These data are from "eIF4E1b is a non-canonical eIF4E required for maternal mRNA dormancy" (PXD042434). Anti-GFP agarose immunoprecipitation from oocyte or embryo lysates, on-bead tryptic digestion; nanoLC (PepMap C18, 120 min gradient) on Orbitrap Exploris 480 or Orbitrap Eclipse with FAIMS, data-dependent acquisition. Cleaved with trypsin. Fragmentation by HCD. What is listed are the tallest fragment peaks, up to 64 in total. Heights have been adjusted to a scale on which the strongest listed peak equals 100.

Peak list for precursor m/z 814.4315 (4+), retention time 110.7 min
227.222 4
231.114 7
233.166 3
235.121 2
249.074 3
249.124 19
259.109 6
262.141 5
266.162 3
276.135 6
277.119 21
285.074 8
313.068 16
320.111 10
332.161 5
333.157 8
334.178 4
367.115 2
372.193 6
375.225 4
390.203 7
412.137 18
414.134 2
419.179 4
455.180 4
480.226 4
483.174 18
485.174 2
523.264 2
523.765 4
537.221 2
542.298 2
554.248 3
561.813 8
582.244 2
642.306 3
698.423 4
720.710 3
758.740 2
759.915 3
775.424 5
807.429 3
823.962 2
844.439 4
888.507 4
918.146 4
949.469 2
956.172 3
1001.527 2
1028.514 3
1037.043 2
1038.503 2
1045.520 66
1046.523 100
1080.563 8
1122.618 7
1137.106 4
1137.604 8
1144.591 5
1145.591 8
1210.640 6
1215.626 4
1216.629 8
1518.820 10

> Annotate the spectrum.
262.141 -> y2 +DK, 375.225 -> y3 +L, 775.424 -> y7, 888.507 -> y8 +I, 1122.618 -> y10 +PH, 561.813 -> y10^2, 1518.820 -> y14, 759.915 -> y14^2, 823.962 -> y15^2 +K, 1001.527 -> y18^2 +SMH, 1037.043 -> y19^2 +A, 1080.563 -> y20^2 +S, 720.710 -> y20^3, 1137.106 -> y21^2 +I, 1210.640 -> y22^2 +F, 807.429 -> y22^3, 918.146 -> y25^3 +GFQ, 277.119 -> b2 +EF, 390.203 -> b3 +L, 259.109 -> b2-H2O, 372.193 -> b3-H2O, 542.298 -> b5-H2O, 249.124 -> a2, 333.157 -> internal-GFQ, 480.226 -> internal-GFQF, 1137.604 -> y21^2 13C

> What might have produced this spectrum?
EFLLGFQFISASMHKPEGLPHISDVVLDK (0.99)